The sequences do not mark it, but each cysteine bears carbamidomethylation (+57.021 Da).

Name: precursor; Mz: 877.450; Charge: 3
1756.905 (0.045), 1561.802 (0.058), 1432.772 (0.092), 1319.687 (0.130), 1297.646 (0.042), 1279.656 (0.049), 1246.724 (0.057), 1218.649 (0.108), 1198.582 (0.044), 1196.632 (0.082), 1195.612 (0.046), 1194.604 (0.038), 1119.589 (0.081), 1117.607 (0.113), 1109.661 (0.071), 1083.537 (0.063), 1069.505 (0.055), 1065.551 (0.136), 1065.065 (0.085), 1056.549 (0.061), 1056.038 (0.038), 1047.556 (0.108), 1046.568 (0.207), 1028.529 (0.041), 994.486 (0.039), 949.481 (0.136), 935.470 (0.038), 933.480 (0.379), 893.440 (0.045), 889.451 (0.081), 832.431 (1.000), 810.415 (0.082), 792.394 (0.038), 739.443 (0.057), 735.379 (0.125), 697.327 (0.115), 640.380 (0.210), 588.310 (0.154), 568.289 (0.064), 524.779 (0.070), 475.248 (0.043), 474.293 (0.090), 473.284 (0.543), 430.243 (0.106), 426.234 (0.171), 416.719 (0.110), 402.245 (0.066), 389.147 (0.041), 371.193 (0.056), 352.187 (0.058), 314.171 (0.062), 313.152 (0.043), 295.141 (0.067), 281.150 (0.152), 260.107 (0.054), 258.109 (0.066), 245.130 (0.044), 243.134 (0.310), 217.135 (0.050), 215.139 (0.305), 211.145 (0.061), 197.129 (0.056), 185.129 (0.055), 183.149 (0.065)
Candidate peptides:
  LEAGMPLYGHELTTALTPFDAGLGR [99%]
Mods: none; Formula: C118H184N30O36S; Calculated monoisotopic mass: 2629.3210 Da; Measured neutral mass: 2629.328 Da
What each peak is:
| m/z | ion |
|---|---|
| 183.149 | PL-CO internal |
| 211.145 | PL internal |
| 215.139 | a2 |
| 217.135 | PF-CO internal |
| 243.134 | b2 |
| 245.130 | PF internal |
| 258.109 | EAG internal |
| 260.107 | AGM internal |
| 314.171 | b3 |
| 371.193 | b4 |
| 389.147 | EAGM internal |
| 402.245 | y4 |
| 416.719 | y8 2+ |
| 473.284 | y5 |
| 568.289 | PLYGH internal |
| 588.310 | y6 |
| 697.327 | PLYGHE internal |
| 735.379 | y7 |
| 832.431 | y8 |
| 933.480 | y9 |
| 1046.568 | y10 |
| 1056.549 | y20-NH3 2+ |
| 1065.065 | y20 2+ |
| 1069.505 | b10 |
| 1117.607 | y11 |
| 1194.604 | y23 2+ |
| 1218.649 | y12 |
| 1319.687 | y13 |
| 1432.772 | y14 |
Further peaks fit a co-eluting peptide: IAAAHGATAGQVALAWVQQQADVHGLTVVPIPGTR [z=4] - b2 185.129, y4 430.243, y6 640.380, y7 739.443, b11 949.481, y11 1109.661, b13 1119.589, y12 1246.724

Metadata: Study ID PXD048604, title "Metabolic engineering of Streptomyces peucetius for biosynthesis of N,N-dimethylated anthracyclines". Taxonomy: Streptomyces peucetius subsp. caesius. Digestion: trypsin. Precursors were fragmented using HCD; instrument: Q Exactive HF.